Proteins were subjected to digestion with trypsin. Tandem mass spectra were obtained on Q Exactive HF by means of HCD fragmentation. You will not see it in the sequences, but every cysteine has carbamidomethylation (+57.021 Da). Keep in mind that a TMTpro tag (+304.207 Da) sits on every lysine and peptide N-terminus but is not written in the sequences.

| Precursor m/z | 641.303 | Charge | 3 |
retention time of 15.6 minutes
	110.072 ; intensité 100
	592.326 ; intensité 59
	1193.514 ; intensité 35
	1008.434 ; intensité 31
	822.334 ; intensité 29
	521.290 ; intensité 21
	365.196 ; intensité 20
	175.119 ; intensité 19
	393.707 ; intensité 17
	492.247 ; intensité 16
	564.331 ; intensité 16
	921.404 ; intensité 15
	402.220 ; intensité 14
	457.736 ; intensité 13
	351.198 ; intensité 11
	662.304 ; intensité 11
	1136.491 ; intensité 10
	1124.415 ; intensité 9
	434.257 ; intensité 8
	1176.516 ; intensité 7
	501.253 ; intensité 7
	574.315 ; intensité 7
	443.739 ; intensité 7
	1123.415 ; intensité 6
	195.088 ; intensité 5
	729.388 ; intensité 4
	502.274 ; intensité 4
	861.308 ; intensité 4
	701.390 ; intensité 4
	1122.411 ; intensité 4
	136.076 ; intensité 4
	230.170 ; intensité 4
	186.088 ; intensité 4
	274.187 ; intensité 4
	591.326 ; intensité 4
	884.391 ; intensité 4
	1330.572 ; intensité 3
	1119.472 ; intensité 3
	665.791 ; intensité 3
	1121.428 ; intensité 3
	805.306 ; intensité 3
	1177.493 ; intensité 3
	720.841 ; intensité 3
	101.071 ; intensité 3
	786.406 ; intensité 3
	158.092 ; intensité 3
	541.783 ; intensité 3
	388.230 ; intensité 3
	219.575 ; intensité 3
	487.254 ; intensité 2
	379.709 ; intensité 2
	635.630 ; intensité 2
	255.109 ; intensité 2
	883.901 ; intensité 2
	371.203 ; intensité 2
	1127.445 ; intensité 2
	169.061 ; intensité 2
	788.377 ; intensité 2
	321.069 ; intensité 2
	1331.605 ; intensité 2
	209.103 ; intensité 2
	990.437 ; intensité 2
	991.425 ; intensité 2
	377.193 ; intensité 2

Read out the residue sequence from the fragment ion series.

Precursor (3+) at m/z 641.303: neutral mass 1920.887 Da.

The y series goes from the C-terminus, and its starting value is water plus a proton (19.018):
y1 175.119: +156.101 = R
y2 274.187: +99.068 = V
y3 388.230: +114.043 = N
y4 502.274: +114.044 = N
y5 662.304: +160.030 = C(+57.02)
y6 822.334: +160.030 = C(+57.02)
y7 921.404: +99.070 = V
y8 1008.434: +87.030 = S
y9 1136.491: +128.057 = Q
y10 1193.514: +57.023 = G
y11 1330.572: +137.058 = H
Going from the last y ion to the whole peptide (MH+): 591.32 = a gap (could be T + W, after taking off the terminal +304.21, in either order)

b series, read from the N-terminus, beginning at a proton (1.007):
b1 434.257: +433.250 = E with the terminal +304.21
b2 521.290: +87.033 = S
b3 592.326: +71.036 = A
b4 729.388: +137.062 = H
b5 786.406: +57.018 = G

Matched to ESAHGQSVCCNNVR, 1920.886 Da calc.

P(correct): 0.99
Peak labels: 110.07 [immonium H] | 592.33 [b3] | 1193.51 [y10] | 1008.43 [y8] | 822.33 [y6] | 521.29 [b2] | 365.20 [b4^2] | 175.12 [y1] | 393.71 [b5^2] | 492.25 [b7-18^2] | 564.33 [a3] | 921.40 [y7] | 457.74 [b6^2] | 662.30 [y5] | 1136.49 [y9] | 434.26 [b1] | 501.25 [b7^2] | 574.32 [b3-18] | 195.09 [int HG] | 729.39 [b4] | 502.27 [y4] | 701.39 [a4] | 186.09 [int GQ] | 274.19 [y2] | 1330.57 [y11] | 1119.47 [y9-17] | 665.79 [y11^2] | 805.31 [y6-17] | 101.07 [immonium Q] | 786.41 [b5] | 158.09 [y1-17] | 541.78 [b8-18^2] | 388.23 [y3] | 635.63 [precursor-17^3] | 371.20 [y3-17] | 321.07 [int CC] | 209.10 [int AH]